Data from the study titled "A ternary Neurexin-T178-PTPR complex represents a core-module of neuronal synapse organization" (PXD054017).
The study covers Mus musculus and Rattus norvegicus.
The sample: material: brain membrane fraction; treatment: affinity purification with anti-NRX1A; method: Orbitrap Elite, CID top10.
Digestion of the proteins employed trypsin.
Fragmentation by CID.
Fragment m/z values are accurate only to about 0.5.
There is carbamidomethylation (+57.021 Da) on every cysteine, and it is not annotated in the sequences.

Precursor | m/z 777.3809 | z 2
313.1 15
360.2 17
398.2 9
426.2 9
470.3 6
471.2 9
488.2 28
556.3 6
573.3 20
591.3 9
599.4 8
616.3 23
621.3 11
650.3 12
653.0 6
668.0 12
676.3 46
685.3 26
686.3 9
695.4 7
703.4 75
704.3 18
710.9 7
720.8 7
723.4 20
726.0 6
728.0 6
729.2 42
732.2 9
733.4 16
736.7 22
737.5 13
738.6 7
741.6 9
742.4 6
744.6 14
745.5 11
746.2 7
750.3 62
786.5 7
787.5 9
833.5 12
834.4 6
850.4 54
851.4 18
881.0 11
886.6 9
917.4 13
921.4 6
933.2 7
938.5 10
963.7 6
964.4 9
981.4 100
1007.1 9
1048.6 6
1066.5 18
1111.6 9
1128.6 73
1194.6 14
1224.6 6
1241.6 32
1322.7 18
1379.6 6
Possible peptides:
  LAQLFMM(+15.99)SQQQGR [99%]
Mods: oxidation on M7
Elemental formula: C65H108N20O20S2
Monoisotopic mass: 1552.7490 Da
Mass error: -1.1 ppm
Share of listed intensity explained: 60%
Cleavages seen: 11 of 12
Residues whose order the peaks leave open: A2-Q3
Peak identities:
  360.2 y3
  488.2 y4
  616.3 y5
  703.4 y6
  850.4 y7
  981.4 y8
  1128.6 y9
  1241.6 y10
  621.3 y10 2+
  720.8 y12 2+
  313.1 b3
  426.2 b4
  573.3 b5
  938.5 b8
  1066.5 b9
  1194.6 b10
  1322.7 b11
  1379.6 b12
  470.3 y4-H2O
  471.2 y4-NH3
  599.4 y5-NH3
  964.4 y8-NH3
  1224.6 y10-NH3
  556.3 b5-NH3
  833.5 b7-H2O
  921.4 b8-NH3
  398.2 a4
  676.3 y11-H2O 2+ or a6
  685.3 y6-H2O or y11 2+